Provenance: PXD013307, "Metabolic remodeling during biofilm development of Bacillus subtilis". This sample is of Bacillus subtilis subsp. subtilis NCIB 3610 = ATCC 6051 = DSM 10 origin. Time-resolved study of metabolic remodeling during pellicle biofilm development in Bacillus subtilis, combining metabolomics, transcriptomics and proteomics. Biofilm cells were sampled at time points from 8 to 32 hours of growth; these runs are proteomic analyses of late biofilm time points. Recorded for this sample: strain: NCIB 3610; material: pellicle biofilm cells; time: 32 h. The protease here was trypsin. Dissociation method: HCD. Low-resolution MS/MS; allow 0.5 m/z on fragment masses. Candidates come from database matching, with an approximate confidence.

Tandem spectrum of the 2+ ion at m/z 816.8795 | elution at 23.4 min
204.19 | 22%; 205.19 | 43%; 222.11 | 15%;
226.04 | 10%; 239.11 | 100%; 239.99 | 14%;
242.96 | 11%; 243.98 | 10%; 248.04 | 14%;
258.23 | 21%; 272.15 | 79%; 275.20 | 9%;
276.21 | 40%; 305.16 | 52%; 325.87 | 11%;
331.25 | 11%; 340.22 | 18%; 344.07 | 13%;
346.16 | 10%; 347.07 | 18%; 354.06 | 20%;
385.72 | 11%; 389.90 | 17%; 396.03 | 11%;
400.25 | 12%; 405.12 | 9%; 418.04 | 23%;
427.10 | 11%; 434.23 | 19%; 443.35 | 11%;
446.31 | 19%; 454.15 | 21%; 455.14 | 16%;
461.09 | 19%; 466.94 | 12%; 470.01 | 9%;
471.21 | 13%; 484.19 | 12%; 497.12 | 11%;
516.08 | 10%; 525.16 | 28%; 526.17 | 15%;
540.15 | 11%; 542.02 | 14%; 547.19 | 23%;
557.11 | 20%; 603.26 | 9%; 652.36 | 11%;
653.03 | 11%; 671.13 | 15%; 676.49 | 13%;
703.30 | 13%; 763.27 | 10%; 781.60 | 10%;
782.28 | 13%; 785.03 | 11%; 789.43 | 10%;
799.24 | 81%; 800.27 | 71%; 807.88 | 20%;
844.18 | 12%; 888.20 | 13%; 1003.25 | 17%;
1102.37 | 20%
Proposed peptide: THTM(ox)ENGGIELETGK, 0.99
Elemental formula: C66H109N19O27S; Monoisotopic mass: 1631.7461 Da; Mass error: -1.0 ppm; Matched intensity: 22%; Bond coverage: 8 of 14; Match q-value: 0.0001; From protein: Pyruvate kinase (pyk, P80885); Protein positions: 74-88; Precursor neutral mass: 1631.744 Da; Stretches of unproven order: T1-H2, M4-G8, G14-K15
Assignments:
204.19 | 22% <y2>; 205.19 | 43% <?>; 222.11 | 15% <?>;
226.04 | 10% <?>; 239.11 | 100% <b2>; 239.99 | 14% <?>;
242.96 | 11% <?>; 243.98 | 10% <?>; 248.04 | 14% <?>;
258.23 | 21% <?>; 272.15 | 79% <?>; 275.20 | 9% <?>;
276.21 | 40% <?>; 305.16 | 52% <y3>; 325.87 | 11% <?>;
331.25 | 11% <?>; 340.22 | 18% <b3>; 344.07 | 13% <?>;
346.16 | 10% <?>; 347.07 | 18% <?>; 354.06 | 20% <?>;
385.72 | 11% <?>; 389.90 | 17% <?>; 396.03 | 11% <?>;
400.25 | 12% <?>; 405.12 | 9% <?>; 418.04 | 23% <?>;
427.10 | 11% <?>; 434.23 | 19% <y4>; 443.35 | 11% <?>;
446.31 | 19% <?>; 454.15 | 21% <?>; 455.14 | 16% <?>;
461.09 | 19% <?>; 466.94 | 12% <?>; 470.01 | 9% <?>;
471.21 | 13% <?>; 484.19 | 12% <?>; 497.12 | 11% <?>;
516.08 | 10% <?>; 525.16 | 28% <?>; 526.17 | 15% <?>;
540.15 | 11% <?>; 542.02 | 14% <?>; 547.19 | 23% <y5>;
557.11 | 20% <?>; 603.26 | 9% <?>; 652.36 | 11% <?>;
653.03 | 11% <?>; 671.13 | 15% <?>; 676.49 | 13% <y6>;
703.30 | 13% <?>; 763.27 | 10% <?>; 781.60 | 10% <?>;
782.28 | 13% <?>; 785.03 | 11% <?>; 789.43 | 10% <y7>;
799.24 | 81% <?>; 800.27 | 71% <?>; 807.88 | 20% <parent-H2O^2>;
844.18 | 12% <?>; 888.20 | 13% <?>; 1003.25 | 17% <?>;
1102.37 | 20% <?>